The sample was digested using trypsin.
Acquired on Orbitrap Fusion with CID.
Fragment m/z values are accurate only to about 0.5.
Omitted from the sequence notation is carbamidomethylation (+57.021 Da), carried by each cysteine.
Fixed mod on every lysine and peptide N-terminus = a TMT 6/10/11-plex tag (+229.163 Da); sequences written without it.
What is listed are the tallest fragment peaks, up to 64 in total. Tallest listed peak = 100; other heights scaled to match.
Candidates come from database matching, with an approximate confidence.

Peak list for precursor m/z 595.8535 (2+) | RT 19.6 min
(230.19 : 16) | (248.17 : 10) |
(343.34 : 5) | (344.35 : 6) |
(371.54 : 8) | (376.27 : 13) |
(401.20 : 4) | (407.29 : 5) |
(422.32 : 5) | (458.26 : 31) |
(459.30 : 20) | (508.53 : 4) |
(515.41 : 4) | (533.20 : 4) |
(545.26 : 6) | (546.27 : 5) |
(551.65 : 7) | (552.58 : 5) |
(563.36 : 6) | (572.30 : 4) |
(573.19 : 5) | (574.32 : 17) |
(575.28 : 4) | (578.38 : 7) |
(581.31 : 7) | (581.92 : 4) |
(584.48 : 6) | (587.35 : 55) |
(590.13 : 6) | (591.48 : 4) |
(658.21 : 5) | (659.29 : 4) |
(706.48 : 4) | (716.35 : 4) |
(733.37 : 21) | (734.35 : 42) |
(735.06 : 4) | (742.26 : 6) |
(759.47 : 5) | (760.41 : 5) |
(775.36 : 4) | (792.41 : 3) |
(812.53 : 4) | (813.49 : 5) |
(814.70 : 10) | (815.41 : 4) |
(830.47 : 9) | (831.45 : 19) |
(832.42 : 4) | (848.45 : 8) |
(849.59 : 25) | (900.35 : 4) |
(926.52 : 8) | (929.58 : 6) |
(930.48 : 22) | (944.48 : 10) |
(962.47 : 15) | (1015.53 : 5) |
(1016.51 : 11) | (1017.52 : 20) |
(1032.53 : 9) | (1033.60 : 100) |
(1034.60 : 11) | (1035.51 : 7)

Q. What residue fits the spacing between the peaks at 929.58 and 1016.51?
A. For a gap of 86.93, the match is serine (S), with residue mass 87.03.

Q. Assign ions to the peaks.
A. 533.20 [y5], 733.37 [y7], 848.45 [y8], 458.26 [b2], 545.26 [b3], 759.47 [b5], 830.47 [b6], 929.58 [b7], 1016.51 [b8], 716.35 [y7-NH3], 831.45 [y8-NH3], 812.53 [b6-H2O], 832.42 [y8-NH3 isotope]

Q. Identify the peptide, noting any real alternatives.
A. IDSLTAVSR
Chance of being right: 0.99
Other possibilities: none found

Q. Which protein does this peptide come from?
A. Acetyl-coenzyme A carboxylase carboxyl transferase subunit alpha (accA, P0ABD6), residues 19 to 27.

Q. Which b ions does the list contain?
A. b2, b3, b5, b6, b7 and b8.

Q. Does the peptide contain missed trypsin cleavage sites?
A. Zero missed sites.

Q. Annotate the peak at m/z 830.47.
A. The ion at m/z 830.47 is b6, corresponding to the first 6 residues (IDSLTA), charge 1+.